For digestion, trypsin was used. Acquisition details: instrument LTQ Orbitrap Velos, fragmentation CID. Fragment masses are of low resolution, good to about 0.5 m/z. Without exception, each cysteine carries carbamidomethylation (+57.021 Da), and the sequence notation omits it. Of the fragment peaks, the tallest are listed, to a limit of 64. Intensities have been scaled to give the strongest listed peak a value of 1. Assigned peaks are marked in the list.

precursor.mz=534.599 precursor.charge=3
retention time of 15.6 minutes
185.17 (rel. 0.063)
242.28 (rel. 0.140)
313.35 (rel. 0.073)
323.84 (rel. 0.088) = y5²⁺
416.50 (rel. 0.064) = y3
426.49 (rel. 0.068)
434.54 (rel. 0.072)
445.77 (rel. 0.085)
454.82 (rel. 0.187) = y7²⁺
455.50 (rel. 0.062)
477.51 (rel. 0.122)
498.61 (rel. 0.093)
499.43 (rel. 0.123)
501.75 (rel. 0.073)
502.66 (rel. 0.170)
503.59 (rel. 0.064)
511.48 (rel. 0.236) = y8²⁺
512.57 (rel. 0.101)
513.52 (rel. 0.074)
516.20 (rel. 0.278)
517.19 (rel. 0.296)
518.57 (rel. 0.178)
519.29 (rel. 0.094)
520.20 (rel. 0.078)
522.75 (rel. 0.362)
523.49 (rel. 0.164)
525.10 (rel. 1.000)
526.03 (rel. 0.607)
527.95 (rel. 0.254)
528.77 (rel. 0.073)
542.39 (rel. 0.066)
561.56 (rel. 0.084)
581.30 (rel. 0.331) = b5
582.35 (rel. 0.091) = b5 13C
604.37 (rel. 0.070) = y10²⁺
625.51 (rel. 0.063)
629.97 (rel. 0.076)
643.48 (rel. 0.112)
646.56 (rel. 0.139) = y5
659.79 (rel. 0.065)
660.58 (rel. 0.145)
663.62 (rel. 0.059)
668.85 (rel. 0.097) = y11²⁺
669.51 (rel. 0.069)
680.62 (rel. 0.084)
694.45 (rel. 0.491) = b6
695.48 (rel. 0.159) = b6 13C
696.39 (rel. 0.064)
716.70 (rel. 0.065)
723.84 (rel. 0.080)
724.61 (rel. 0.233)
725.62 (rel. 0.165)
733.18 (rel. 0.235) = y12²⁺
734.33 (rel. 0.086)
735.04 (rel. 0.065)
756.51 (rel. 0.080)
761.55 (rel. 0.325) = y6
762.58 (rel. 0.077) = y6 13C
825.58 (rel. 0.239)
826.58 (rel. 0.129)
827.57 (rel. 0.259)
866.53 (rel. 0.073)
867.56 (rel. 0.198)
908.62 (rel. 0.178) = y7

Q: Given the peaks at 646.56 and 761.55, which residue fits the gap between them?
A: Peak-to-peak difference 114.99; matches aspartate (D), residue mass 115.03.

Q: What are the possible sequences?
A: HQEGEIFDTEK[Label:13C(6)]EK[Label:13C(6)]
Reliability: 99%
Other contenders: none found

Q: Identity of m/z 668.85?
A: Ion: y11²⁺. m/z: 668.85. Corresponds to the last 11 residues (EGEIFDTEKEK), charge 2+.

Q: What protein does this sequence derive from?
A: Large ribosomal subunit protein eL6 (RPL6, Q02878), residues 227 to 239.

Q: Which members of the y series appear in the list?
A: y3, y5, y6, y7, y8, y10, y11 and y12.